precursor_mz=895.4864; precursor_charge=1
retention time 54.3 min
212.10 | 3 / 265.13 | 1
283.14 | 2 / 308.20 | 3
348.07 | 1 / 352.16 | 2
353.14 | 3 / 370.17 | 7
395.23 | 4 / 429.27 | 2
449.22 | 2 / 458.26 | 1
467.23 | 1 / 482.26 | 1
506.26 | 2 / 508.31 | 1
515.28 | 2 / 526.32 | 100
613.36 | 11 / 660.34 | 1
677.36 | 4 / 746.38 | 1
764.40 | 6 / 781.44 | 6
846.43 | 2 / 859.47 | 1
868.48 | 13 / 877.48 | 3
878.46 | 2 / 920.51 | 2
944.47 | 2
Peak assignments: b2 212.10; b3 283.14; int(PPL) 308.20; b4-H2O 352.16; b4-NH3 353.14; b4 370.17; int(SPPL) 395.23; y4 429.27; b5-H2O 449.22; b5 467.23; y5-H2O 508.31; y5 526.32; y6 613.36; b7-NH3 660.34; b7 677.36; b8-H2O 746.38; b8 764.40; y8 781.44; precursor-H2O 877.48; precursor-NH3 878.46
Likeliest peptide: NPASPPLSL (prob. 99%)
Modifications: none
Monoisotopic mass: 894.4811 Da
Error: -2.2 ppm
Matched intensity: 86%
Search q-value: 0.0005
From protein: Aminoacyl tRNA synthase complex-interacting multifunctional protein 2 (AIMP2, Q13155)
Observed mass: 894.479 Da
Residues whose order the peaks leave open: P6-L7

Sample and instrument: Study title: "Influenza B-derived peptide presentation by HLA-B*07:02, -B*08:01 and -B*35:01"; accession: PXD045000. Species of origin: Homo sapiens. Conditions of this sample: strain: C1R.B*07:02; material: B-lymphoblastoid cells; genotype: transfected with HLA-B*07:02; treatment: uninfected; extract: HLA class I peptides immunopurified with W6/32 antibody; fraction: pool 7. Protease: none. Measured on Q Exactive.